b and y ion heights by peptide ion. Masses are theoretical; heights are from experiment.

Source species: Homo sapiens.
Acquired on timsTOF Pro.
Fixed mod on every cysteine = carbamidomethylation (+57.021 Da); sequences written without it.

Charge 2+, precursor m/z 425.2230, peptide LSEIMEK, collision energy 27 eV
201.12;0.845 "b2",
276.16;0.992 "y2",
330.17;1.000 "b3",
407.20;0.620 "y3",
520.28;1.000 "y4",
649.32;0.620 "y5",
736.35;0.504 "y6"

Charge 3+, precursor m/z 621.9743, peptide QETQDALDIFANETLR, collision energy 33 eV
389.25;0.282 "y3",
487.21;0.273 "b4",
632.34;0.332 "y5",
673.28;0.336 "b6",
703.37;0.450 "y6",
753.38;0.214 "y13 2+",
850.44;1.000 "y7",
901.39;0.532 "b8",
963.53;0.177 "y8",
1078.55;0.223 "y9"

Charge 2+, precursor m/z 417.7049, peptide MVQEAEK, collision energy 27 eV
231.12;0.169 "b2",
276.16;0.140 "y2",
347.19;0.227 "y3",
359.17;0.196 "b3",
476.24;0.266 "y4",
488.22;0.142 "b4",
604.29;0.795 "y5",
703.36;1.000 "y6"

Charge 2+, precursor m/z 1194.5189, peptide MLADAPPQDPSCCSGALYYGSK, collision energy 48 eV
431.20;0.417 "b4",
454.23;1.000 "y4",
502.23;0.351 "b5",
599.29;0.351 "b6",
730.38;0.417 "y6",
939.42;0.179 "b9",
1105.50;0.583 "y10",
1283.54;0.060 "b12",
1449.61;0.762 "y13"

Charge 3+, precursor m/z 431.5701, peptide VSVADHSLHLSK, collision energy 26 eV
234.14;0.688 "y2",
347.23;0.295 "y3",
411.24;0.314 "y7 2+",
468.75;0.413 "y8 2+",
472.24;0.213 "b5",
484.29;0.273 "y4",
504.27;0.546 "y9 2+",
530.28;0.246 "b10 2+",
553.80;0.604 "y10 2+",
597.32;1.000 "y11 2+",
597.37;0.369 "y5",
609.30;0.098 "b6",
684.40;0.634 "y6",
696.33;0.235 "b7",
809.42;0.139 "b8",
821.46;0.249 "y7",
936.49;0.563 "y8",
946.47;0.096 "b9",
1007.53;0.514 "y9"

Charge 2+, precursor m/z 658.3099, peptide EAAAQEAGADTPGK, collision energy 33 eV
402.23;0.792 "y4",
517.26;0.783 "y5",
645.32;0.939 "y7",
671.30;0.696 "b7",
716.36;1.000 "y8",
845.40;0.409 "y9",
973.46;0.574 "y10",
1044.50;0.122 "y11"

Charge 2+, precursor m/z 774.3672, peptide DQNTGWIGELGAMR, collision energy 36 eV
434.22;0.389 "y4",
459.18;0.382 "b4",
547.30;1.000 "y5",
676.34;0.493 "y6",
733.37;0.993 "y7",
815.37;0.521 "b7",
846.45;0.299 "y8",
1032.53;0.431 "y9",
1089.55;0.312 "y10",
1114.52;0.167 "b10",
1190.60;0.264 "y11"

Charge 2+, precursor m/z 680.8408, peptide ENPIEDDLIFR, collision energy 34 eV
454.23;0.377 "b4",
548.36;0.643 "y4",
663.38;0.523 "y5",
778.41;0.437 "y6",
907.45;1.000 "y7",
1020.54;0.344 "y8",
1117.59;0.338 "y9"

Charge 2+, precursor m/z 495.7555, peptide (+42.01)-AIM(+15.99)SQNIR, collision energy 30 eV
374.17;1.000 "b3",
402.25;0.300 "y3",
589.27;0.362 "b5",
617.34;0.589 "y5",
703.31;0.097 "b6",
764.37;0.570 "y6"